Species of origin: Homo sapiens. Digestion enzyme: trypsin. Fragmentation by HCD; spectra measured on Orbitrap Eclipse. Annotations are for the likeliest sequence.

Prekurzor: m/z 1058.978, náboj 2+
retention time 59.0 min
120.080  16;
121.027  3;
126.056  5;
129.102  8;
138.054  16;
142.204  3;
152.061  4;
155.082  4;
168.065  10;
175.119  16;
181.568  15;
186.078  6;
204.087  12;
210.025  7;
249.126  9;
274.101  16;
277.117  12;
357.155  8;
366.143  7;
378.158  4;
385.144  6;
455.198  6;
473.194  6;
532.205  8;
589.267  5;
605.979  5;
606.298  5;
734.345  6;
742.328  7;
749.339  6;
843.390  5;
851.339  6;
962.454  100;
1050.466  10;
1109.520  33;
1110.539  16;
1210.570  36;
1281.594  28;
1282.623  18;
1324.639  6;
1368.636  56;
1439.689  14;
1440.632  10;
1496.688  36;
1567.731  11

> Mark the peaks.
175.119: y1 +R, 606.298: y5, 962.454: y8 +PMQ, 1109.520: y9 +F, 1210.570: y10 +T, 1281.594: y11 +A, 1368.636: y12 +S, 1439.689: y13 +A, 1496.688: y14 +G, 1567.731: y15 +A, 277.117: b2 +FE, 589.267: y5-NH3, 532.205: b5-H2O, 249.126: a2, 1050.466: precursor-NH3++, 274.101: internal TGD, 357.155: internal PMQ, 120.080: imm(F)

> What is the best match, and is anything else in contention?
FETGDAGASATFPMQC[+57.0215]SALR
Certainty: 99%